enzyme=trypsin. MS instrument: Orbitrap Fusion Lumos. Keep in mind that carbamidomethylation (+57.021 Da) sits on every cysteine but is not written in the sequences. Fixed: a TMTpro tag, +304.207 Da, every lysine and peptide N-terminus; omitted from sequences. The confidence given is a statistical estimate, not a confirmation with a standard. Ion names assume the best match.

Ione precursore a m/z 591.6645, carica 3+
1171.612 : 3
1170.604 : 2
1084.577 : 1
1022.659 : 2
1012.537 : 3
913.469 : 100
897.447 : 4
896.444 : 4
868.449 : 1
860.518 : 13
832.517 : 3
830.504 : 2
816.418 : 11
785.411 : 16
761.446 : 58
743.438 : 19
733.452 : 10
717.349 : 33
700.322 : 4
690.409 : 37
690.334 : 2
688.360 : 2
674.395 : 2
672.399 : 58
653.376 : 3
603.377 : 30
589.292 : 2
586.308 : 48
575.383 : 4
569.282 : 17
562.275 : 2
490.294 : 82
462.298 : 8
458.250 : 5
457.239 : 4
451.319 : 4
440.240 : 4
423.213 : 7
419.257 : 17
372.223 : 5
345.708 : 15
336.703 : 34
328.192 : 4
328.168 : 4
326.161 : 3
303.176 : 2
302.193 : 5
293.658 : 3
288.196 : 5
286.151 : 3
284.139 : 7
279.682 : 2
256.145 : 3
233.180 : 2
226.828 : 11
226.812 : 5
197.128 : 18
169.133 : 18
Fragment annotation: 169.133 (internal VP-CO), 197.128 (internal VP), 256.145 (internal PW-CO), 284.139 (internal PW), 286.151 (y2-NH3), 293.658 (y4²⁺), 303.176 (y2), 328.168 (internal PVM), 419.257 (b1), 440.240 (internal PWR), 457.239 (y7²⁺), 462.298 (a2), 490.294 (b2), 569.282 (y4-NH3), 575.383 (a3), 586.308 (y4), 603.377 (b3), 672.399 (b4-H2O), 690.409 (b4), 700.322 (y5-NH3), 717.349 (y5), 733.452 (a5), 743.438 (b5-H2O), 761.446 (b5), 816.418 (y6), 832.517 (a6), 860.518 (b6), 896.444 (y7-NH3), 913.469 (y7), 1012.537 (y8), 1170.604 (y10), 1171.612 (y10 M+1)
Candidate sequences:
#1 NAISAVPVMPWRQ (99%)
Mods: only the fixed ones | Error: -0.6 ppm | Intensity explained: 81% | Bond coverage: 10 of 12 | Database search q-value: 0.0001 | Stretches of unproven order: P10-W11, R12-Q13